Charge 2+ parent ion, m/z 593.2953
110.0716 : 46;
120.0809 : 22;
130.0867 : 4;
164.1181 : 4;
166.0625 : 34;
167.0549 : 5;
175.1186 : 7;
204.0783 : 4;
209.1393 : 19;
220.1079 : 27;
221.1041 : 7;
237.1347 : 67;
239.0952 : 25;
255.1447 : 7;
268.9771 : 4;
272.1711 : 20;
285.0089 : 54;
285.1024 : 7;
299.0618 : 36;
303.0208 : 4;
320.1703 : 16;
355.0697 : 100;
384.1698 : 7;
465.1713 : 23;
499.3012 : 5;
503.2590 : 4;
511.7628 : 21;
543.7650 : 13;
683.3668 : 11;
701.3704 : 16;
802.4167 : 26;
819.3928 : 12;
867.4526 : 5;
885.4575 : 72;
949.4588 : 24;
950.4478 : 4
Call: VHM[Oxidation]TW[Oxidation]VQPR (90%)
Modifications: oxidation on M3 and oxidation on W5 | Mass error: -0.0 ppm | Intensity explained: 48% | Bonds covered: 7 of 8 | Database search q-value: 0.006
Marked peaks:
110.0716 : 46 imm. H;
120.0809 : 22 unknown;
130.0867 : 4 unknown;
164.1181 : 4 unknown;
166.0625 : 34 unknown;
167.0549 : 5 unknown;
175.1186 : 7 y1;
204.0783 : 4 unknown;
209.1393 : 19 a2;
220.1079 : 27 unknown;
221.1041 : 7 unknown;
237.1347 : 67 b2;
239.0952 : 25 unknown;
255.1447 : 7 y2-NH3;
268.9771 : 4 unknown;
272.1711 : 20 y2;
285.0089 : 54 unknown;
285.1024 : 7 unknown;
299.0618 : 36 unknown;
303.0208 : 4 unknown;
320.1703 : 16 b3-CH4SO;
355.0697 : 100 unknown;
384.1698 : 7 b3;
465.1713 : 23 unknown;
499.3012 : 5 y4;
503.2590 : 4 unknown;
511.7628 : 21 y8-CH4SO++;
543.7650 : 13 y8++;
683.3668 : 11 unknown;
701.3704 : 16 y5;
802.4167 : 26 y6;
819.3928 : 12 unknown;
867.4526 : 5 unknown;
885.4575 : 72 y7-CH4SO;
949.4588 : 24 y7;
950.4478 : 4 unknown

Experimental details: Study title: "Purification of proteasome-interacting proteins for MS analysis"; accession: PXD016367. Organism: Homo sapiens. Conditions of this sample: strain: HCT116; material: cells; genotype: PSMD6-EGFP-3xFLAG knock-in (homozygous); treatment: formaldehyde cross-linking 0.2%; extract: anti-FLAG pull-down, FLAG peptide elution. Digestion of the proteins employed trypsin. Data were collected with HCD fragmentation on Q Exactive.